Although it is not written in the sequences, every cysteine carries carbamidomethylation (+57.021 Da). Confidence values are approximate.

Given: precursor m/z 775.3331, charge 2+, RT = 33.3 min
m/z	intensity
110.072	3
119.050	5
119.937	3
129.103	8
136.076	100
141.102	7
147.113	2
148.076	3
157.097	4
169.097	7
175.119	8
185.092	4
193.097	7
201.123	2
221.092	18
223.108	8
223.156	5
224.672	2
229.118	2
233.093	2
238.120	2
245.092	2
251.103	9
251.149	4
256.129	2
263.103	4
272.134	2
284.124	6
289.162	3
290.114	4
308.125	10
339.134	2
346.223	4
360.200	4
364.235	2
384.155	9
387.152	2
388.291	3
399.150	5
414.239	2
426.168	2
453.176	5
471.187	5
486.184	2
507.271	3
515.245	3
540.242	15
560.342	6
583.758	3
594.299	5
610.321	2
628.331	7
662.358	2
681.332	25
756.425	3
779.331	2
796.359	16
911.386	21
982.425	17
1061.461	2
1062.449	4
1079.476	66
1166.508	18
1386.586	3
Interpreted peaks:
- y(1) +R, 175.12
- y(2) +N, 289.16
- y(3) +A, 360.20
- y(4) +F, 507.27
- y(5) +S, 594.30
- y(6) +S, 681.33
- y(7) +D, 796.36
- y(8) +D, 911.39
- y(9) +A, 982.43
- y(10) +P, 1079.48
- y(10)^2, 540.24
- y(11) +S, 1166.51
- y(11)^2, 583.76
- y(13) +GY, 1386.59
- b(2) +YG, 221.09
- b(3) +Y, 384.16
- b(4) +S, 471.19
- y(2)-17, 272.13
- y(7)-17, 779.33
- y(10)-18, 1061.46
- y(10)-17, 1062.45
- b(4)-18, 453.18
- a(2), 193.10
- PA-28 internal, 141.10
- SP-28 internal, 157.10
- PA internal, 169.10
- SP internal, 185.09
- YS-28 internal, 223.11
- YS-18 internal, 233.09
- SPA-18 internal, 238.12
- YS internal, 251.10
- SPA internal, 256.13
- PAD internal, 284.12
- GYS-18 internal, 290.11
- GYS internal, 308.13
- PADD internal, 399.15
- PADDS internal, 486.18
- Imm-Y, 136.08
Best candidate: YGYSPADDSSFANR
How sure: very high
PTMs: none; Calculated mass: 1548.6481 Da; Precursor mass error: +2.3 ppm; Bond coverage: 13 of 13; Taxon: Streptomyces peucetius; Stretches of unproven order: none

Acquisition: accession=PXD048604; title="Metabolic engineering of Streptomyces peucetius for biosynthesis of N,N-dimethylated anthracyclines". The sample originates from Streptomyces peucetius subsp. caesius. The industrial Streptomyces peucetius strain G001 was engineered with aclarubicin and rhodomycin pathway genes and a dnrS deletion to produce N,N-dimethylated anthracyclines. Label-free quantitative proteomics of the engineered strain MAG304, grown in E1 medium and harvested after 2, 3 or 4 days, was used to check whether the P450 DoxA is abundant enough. Protein cleavage by trypsin. Precursors were fragmented using HCD; instrument: Q Exactive HF.